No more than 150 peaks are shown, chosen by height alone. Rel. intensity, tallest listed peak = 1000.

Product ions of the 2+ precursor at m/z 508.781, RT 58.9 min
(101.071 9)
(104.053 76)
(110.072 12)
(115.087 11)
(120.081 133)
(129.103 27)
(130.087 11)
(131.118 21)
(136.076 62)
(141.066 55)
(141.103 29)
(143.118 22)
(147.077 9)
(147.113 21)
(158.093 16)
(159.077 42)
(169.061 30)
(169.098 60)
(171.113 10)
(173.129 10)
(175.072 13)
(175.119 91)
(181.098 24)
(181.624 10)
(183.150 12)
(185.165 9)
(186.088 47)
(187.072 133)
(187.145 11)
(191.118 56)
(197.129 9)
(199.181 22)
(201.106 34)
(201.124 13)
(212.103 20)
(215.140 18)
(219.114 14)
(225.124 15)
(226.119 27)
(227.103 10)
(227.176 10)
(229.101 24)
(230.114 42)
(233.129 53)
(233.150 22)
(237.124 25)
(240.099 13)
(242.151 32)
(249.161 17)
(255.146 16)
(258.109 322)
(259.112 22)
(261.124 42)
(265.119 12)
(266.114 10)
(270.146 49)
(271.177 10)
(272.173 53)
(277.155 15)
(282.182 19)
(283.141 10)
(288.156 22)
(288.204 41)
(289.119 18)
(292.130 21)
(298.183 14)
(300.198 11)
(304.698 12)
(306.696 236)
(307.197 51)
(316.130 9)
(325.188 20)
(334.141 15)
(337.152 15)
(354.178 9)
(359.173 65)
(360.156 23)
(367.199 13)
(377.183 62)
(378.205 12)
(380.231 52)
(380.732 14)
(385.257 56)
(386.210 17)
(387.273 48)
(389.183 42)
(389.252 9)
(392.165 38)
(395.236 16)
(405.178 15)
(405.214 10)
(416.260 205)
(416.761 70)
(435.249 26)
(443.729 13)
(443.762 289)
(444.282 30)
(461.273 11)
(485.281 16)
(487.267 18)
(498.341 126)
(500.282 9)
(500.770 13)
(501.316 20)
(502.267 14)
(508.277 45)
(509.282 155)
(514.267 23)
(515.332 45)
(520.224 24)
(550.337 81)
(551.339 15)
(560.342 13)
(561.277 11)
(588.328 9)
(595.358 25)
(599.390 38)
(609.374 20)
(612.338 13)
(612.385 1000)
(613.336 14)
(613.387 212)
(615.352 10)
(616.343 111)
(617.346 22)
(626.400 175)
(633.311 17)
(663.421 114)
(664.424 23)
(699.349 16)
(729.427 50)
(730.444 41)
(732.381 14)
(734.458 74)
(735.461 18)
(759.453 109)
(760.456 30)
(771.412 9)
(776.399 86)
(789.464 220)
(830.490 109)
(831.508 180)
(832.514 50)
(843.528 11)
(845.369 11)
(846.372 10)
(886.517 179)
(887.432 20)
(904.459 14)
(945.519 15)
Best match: ADAFPQVLR
Confidence: high
Theoretical neutral mass: 1015.5451 Da
Precursor neutral mass: 1015.547 Da
Order not shown by the fragments: none
Peaks accounted for: y(1) (175.12), y(2) (288.20), y(3) (387.27), y(4) (515.33), y(5) (612.39), y(5)++ (306.70), y(6) (759.45), y(6)++ (380.23), y(7) (830.49), y(8) (945.52), b(2) (187.07), b(3) (258.11), b(4) (405.18), y(1)-NH3 (158.09), y(2)-NH3 (271.18), y(5)-NH3 (595.36), y(5)-NH3++ (298.18), b(2)-H2O (169.06), b(3)-H2O (240.10), a(2) (159.08), a(3) (230.11), a(4) (377.18), int. AF-CO (191.12), int. AF (219.11), int. PQ (226.12), int. PQV (325.19), int. DAF (334.14), imm. Q (101.07), imm. F (120.08), b(3) 13C (259.11), y(5)++ 13C (307.20), y(6)++ 13C (380.73), y(5) 13C (613.39), y(6) 13C (760.46)
Another precursor seems to contribute: MPYQILPR [z=2] - b(2) (229.10), y(2) (272.17), y(3) (385.26), b(3) (392.17), y(4) (498.34), b(4) (520.22), y(5) (626.40), b(5) (633.31), y(6) (789.46), y(7) (886.52)

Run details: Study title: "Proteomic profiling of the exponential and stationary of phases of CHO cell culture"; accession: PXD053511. The biological material was derived from Cricetulus griseus. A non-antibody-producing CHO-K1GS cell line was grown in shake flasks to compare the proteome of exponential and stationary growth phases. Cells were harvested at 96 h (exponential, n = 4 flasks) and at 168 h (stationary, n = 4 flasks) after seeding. Sample details: strain: CHO-K1GS (non-antibody producing); material: cell pellet; medium: CD FortiCHO with 4 mM L-glutamine; treatment: cycloheximide before harvest; dose: 100 µg/ml for 5 min; time: 96 h (exponential phase). Proteins were digested with trypsin. The spectra come from Orbitrap Eclipse, and fragmentation was by HCD.